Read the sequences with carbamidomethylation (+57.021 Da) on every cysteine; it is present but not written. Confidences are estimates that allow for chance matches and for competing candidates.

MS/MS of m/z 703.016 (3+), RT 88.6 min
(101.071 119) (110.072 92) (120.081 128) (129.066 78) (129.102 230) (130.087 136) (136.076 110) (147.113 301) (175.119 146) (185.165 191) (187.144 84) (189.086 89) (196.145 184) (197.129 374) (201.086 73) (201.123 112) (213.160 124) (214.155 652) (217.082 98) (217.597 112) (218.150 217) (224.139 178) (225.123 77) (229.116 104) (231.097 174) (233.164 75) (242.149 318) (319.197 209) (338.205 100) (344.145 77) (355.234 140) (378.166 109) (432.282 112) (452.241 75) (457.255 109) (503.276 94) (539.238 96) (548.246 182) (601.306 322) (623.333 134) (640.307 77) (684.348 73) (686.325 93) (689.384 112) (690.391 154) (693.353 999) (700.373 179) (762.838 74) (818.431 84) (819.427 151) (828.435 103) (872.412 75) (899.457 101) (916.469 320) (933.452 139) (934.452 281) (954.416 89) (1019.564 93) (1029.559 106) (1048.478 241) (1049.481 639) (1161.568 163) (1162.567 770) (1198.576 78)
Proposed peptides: {"ESLFHSEHGALAQVGSPGAGR": 0.90}
PTMs: none | Calculated monoisotopic mass: 2106.0243 Da | Backbone bonds with an ion: 7 of 20 | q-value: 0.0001 | Species: Homo sapiens
Fragment ions: imm(Q) (101.071); imm(H) (110.072); imm(F) (120.081); y1 (175.119); a2 (189.086); b2 (217.082); y5 (457.255); b10-H2O++ (539.238); b10++ (548.246); y7 (601.306); b12++ (640.307); y8 (700.373); y9 (828.435)

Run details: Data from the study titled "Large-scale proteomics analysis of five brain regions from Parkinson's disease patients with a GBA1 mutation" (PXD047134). Source species: Homo sapiens. Non-targeted proteomics of post-mortem brain tissue from Parkinson's disease patients with a GBA1 mutation, idiopathic Parkinson's disease patients and matched controls. The study asks how protein levels and pathways differ between these groups across five brain regions. Conditions of this sample: material: brain tissue; clinical group: idiopathic Parkinson's disease. The proteins underwent trypsin digestion. Fragment spectra were generated by HCD and measured on Q Exactive HF.